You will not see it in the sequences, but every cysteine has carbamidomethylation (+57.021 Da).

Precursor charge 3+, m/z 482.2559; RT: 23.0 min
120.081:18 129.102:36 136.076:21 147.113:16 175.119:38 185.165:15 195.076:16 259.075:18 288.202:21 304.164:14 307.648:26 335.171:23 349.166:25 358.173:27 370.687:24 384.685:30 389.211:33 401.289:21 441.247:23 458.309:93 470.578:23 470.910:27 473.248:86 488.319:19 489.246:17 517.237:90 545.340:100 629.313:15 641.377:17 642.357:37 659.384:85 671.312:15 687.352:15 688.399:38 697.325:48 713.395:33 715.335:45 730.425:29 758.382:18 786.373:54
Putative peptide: SDRASPTANSGLLR
Reliability: very high
Molecular formula: C58H101N21O22
Intensity explained: 64%
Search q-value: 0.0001
Measured neutral mass: 1443.746 Da
Stretches of unproven order: S1-S5
Ions assigned: 175.12 (y(1) +R); 288.20 (y(2) +L); 401.29 (y(3) +L); 458.31 (y(4) +G); 545.34 (y(5) +S); 659.38 (y(6) +N); 730.43 (y(7) +A); 517.24 (b(5)); 307.65 (b(6)^2 +P); 715.34 (b(7) +T); 358.17 (b(7)^2); 786.37 (b(8) +A); 641.38 (y(6)-18); 642.36 (y(6)-17); 713.40 (y(7)-17); 697.33 (b(7)-18); 349.17 (b(7)-18^2); 384.69 (b(8)-18^2); 489.25 (a(5)); 687.35 (a(7)); 758.38 (a(8))

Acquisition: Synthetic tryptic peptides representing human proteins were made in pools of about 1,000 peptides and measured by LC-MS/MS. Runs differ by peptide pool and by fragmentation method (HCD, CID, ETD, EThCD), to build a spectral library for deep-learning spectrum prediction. Conditions of this sample: run type: standard; material: synthetic tryptic peptide pool. Acquired on Orbitrap Fusion ETD with HCD. Material: synthetic peptides.